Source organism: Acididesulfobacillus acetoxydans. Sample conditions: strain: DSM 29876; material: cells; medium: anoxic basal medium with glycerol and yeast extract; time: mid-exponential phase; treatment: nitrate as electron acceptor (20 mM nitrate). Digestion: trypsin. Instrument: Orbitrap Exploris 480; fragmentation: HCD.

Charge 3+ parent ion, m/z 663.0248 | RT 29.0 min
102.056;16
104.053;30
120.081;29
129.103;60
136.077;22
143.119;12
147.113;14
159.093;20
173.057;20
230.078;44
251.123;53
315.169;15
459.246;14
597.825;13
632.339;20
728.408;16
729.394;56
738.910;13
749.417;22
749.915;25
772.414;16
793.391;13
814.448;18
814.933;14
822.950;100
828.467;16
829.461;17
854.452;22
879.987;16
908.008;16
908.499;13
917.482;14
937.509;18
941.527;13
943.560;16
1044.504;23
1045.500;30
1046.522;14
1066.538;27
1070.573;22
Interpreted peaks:
147.113	y1 +K
632.339	y5
917.482	y7 +WV
459.246	y7^2
749.417	y12^2
822.950	y13^2 +F
908.008	y15^2 +GI
173.057	b2 +DG
230.078	b3 +G
1070.573	b10
129.103	y1-18
814.448	y13-17^2
120.081	immonium F
159.093	immonium W
749.915	y12^2 M+1
Likeliest peptide: DGGIFLRPVDWVDKNQK [0.90]
Mods: none | Elemental formula: C90H139N25O26 | Calculated monoisotopic mass: 1986.0323 Da | Share of listed intensity explained: 46% | Bond coverage: 7 of 16 | Source protein: Transcriptional regulator, AbrB domain protein (DEACI_2881, A0A8S0X6A3) | Species: Acididesulfobacillus acetoxydans | Precursor neutral mass: 1986.053 Da | Order not shown by the fragments: D1-G2, L6-D10, W11-V12, D13-Q16